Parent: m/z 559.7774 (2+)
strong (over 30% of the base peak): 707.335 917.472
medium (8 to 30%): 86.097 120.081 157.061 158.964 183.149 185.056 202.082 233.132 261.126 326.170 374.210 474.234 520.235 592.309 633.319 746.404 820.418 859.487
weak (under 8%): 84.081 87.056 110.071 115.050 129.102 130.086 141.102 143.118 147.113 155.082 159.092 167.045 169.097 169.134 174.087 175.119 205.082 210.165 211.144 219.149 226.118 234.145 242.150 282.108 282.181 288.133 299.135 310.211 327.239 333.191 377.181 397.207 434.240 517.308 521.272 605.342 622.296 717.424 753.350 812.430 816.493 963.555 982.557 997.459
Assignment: SNPLDASTWK, very high
Monoisotopic mass: 1117.5404 Da; Share of listed intensity explained: 59%; Backbone bonds with an ion: 8 of 9; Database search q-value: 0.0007; Source protein: Cupredoxin (NCAV_1650, A0A2K5AT37); Position in protein: 94-103; Protein's organism: Candidatus Nitrosocaldus; Specificity: one end was not made by the enzyme; Stretches of unproven order: S1-N2
What each peak is: immonium K-NH3 at 84.08; immonium L/I at 86.10; immonium N at 87.06; y1-H2O at 129.10; y1-NH3 at 130.09; y1 at 147.11; immonium W at 159.09; a2 at 174.09; internal PL-CO at 183.15; b2-NH3 at 185.06; b2 at 202.08; internal PL at 211.14; b3-NH3 at 282.11; internal TW at 288.13; b3 at 299.14; internal PLD at 326.17; y2 at 333.19; internal PLDA at 397.21; y3 at 434.24; y4 at 521.27; y5 at 592.31; y6 at 707.34; y7 at 820.42; y8 at 917.47

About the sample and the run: The sample derives from Candidatus Nitrosocaldus cavascurensis. Experimental condition: material: cell membrane fraction; medium: freshwater medium with 1 mM ammonium chloride and 1 mM pyruvate; setting: bioreactor batch culture at 68 °C, pH 7.0; extract: n-dodecyl-beta-D-maltoside solubilized membrane proteins, blue-native PAGE gel bands. Peptides were produced with trypsin as the protease. For these measurements the instrument was Q Exactive HF. Processing: isotope clusters collapsed and converted to charge 1; other peaks left as measured.